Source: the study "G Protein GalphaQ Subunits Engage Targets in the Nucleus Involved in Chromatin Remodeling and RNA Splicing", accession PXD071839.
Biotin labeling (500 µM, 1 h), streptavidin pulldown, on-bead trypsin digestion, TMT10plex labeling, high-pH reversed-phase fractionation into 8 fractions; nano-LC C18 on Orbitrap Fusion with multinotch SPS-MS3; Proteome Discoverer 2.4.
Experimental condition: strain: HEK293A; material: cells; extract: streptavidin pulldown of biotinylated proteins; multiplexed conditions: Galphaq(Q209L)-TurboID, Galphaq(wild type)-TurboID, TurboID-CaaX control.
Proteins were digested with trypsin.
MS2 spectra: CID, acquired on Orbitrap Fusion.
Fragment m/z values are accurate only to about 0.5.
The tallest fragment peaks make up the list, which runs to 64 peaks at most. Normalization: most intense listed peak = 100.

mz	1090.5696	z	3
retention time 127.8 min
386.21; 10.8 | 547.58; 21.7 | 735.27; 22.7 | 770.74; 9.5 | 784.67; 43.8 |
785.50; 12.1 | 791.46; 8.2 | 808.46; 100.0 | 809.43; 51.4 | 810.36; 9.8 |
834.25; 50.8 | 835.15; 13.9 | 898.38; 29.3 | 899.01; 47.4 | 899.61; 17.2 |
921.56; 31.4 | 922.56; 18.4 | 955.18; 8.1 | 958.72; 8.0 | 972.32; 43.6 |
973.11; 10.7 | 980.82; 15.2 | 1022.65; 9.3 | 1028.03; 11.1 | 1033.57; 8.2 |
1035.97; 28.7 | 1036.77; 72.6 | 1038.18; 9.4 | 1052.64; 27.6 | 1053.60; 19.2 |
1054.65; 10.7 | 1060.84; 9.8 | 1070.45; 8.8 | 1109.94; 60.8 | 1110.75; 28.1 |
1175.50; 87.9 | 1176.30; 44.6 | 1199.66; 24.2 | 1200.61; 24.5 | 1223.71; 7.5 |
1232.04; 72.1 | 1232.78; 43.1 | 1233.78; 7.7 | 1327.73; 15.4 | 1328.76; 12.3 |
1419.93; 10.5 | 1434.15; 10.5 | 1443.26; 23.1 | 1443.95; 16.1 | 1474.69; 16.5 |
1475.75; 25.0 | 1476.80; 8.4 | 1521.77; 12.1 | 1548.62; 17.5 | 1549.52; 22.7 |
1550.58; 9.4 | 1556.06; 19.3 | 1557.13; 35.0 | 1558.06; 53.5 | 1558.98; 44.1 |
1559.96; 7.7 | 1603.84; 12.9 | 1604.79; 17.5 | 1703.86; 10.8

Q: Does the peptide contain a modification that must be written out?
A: Yes, a TMTpro tag on the N-terminus, a TMTpro tag on K3 and carbamidomethylation on C7.

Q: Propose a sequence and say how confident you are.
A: (tmtpro)-QLK(tmtpro)DNTC(cam)VVEFQFMLPTSHPNR, 0.99

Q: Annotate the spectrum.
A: y3 386.21 | b4(2+) 547.58 | b7(2+) 735.27 | b8(2+) 784.67 | y7-NH3 791.46 | y7 808.46 | y7+i 809.43 | b9(2+) 834.25 | y8 921.56 | y8+i 922.56 | b11(2+) 972.32 | b12(2+) 1035.97 | y9 1052.64 | y9+i 1053.60 | b13(2+) 1109.94 | b14(2+) 1175.50 | y10 1199.66 | b15(2+) 1232.04 | y11 1327.73 | y11+i 1328.76 | y12 1474.69 | b21(2+) 1548.62 | y13 1603.84

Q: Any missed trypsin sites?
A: missed=1; after K3.